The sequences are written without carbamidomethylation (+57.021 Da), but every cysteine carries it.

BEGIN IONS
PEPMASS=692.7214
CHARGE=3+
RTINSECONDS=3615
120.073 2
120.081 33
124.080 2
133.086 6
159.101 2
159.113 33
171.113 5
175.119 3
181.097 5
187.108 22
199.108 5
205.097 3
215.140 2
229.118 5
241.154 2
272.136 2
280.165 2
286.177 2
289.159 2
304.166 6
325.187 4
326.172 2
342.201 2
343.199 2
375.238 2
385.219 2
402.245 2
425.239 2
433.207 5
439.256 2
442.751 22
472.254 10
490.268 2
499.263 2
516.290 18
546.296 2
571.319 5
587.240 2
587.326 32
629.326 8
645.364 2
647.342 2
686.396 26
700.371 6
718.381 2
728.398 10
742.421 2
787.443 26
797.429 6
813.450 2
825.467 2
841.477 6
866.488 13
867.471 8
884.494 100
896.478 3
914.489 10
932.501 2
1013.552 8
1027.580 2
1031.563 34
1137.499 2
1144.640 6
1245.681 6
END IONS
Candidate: SVVGFVELTIFPTVANLNR
Match confidence: 99%
PTMs: none; Formula: C96H154N24O27; Intensity explained: 87%; Species: Homo sapiens; Observed mass: 2075.142 Da; Residues whose order the peaks leave open: S1-V2, V6-E7
Interpreted peaks: 175.119 [y1+], 289.159 [y2+], 402.245 [y3+], 516.290 [y4+], 587.326 [y5+], 686.396 [y6+], 787.443 [y7+], 884.494 [y8+], 442.751 [y8++], 1031.563 [y9+], 1144.640 [y10+], 1245.681 [y11+], 867.471 [y15++], 187.108 [b2+], 286.177 [b3+], 343.199 [b4+], 490.268 [b5+], 718.381 [b7+], 932.501 [b9+], 272.136 [y2-NH3+], 385.219 [y3-NH3+], 499.263 [y4-NH3+], 866.488 [y8-H2O+], 1013.552 [y9-H2O+], 325.187 [b4-H2O+], 472.254 [b5-H2O+], 571.319 [b6-H2O+], 700.371 [b7-H2O+], 813.450 [b8-H2O+], 914.489 [b9-H2O+], 1027.580 [b10-H2O+], 159.113 [a2+], 171.113 [int VA], 181.097 [int PT-H2O], 199.108 [int PT], 205.097 [int GF], 215.140 [int LT], 229.118 [int VE], 304.166 [int VGF], 342.201 [int VEL], 433.207 [int GFVE], 120.081 [imm(F)]

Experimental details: Taxonomy: Homo sapiens. The proteins underwent trypsin digestion. Note that fragmentation was by HCD.